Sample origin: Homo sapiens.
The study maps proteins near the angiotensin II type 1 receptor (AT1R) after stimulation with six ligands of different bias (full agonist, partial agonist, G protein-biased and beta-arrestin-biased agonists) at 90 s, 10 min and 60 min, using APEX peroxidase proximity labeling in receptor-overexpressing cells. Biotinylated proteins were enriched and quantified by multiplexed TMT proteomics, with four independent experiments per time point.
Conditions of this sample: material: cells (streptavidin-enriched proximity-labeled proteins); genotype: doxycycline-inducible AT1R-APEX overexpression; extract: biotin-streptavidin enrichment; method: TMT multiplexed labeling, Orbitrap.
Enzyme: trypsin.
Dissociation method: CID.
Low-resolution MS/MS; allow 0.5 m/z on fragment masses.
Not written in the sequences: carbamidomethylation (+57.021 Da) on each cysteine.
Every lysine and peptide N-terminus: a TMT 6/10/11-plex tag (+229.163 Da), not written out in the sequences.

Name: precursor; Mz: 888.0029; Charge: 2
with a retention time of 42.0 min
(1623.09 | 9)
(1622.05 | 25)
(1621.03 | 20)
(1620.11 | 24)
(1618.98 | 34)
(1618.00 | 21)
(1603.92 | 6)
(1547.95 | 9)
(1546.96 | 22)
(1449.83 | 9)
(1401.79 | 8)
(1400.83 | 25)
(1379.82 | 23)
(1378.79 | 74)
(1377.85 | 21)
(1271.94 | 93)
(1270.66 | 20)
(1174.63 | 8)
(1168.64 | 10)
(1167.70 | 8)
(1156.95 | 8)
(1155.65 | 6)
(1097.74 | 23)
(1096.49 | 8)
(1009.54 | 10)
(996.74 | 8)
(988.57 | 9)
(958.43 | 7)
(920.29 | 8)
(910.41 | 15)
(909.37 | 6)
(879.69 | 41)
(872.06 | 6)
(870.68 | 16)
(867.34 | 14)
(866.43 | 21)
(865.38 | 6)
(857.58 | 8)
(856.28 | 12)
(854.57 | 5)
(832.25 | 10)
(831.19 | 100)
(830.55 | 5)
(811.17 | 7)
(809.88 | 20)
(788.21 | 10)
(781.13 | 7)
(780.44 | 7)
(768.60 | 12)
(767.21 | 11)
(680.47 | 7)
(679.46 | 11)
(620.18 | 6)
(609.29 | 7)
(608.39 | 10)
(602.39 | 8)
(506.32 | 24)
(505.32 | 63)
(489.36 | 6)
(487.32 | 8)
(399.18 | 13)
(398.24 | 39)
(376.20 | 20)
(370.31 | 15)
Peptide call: PAPLATEVFDEK
Probability: 0.99
Modified residues: only the fixed ones
Monoisotopic mass: 1773.9918 Da
Intensity explained: 30%
Bonds covered: 8 of 11
Species: Homo sapiens
Stretches of unproven order: P1-A2, P3-L4, V8-F9
Fragment assignments:
| m/z | ion |
|---|---|
| 370.31 | a2 |
| 376.20 | y1 |
| 398.24 | b2 |
| 399.18 | b2 M+1 |
| 487.32 | y2-H2O |
| 489.36 | y6-H2O++ |
| 505.32 | y2 |
| 506.32 | y2 M+1 |
| 602.39 | y3-H2O |
| 608.39 | b4 |
| 620.18 | y3 |
| 679.46 | b5 |
| 780.44 | b6 |
| 866.43 | y5 |
| 867.34 | y5 M+1 |
| 909.37 | b7 |
| 1096.49 | y7 |
| 1155.65 | b9 |
| 1167.70 | y8 |
| 1270.66 | b10 |
| 1377.85 | y10 |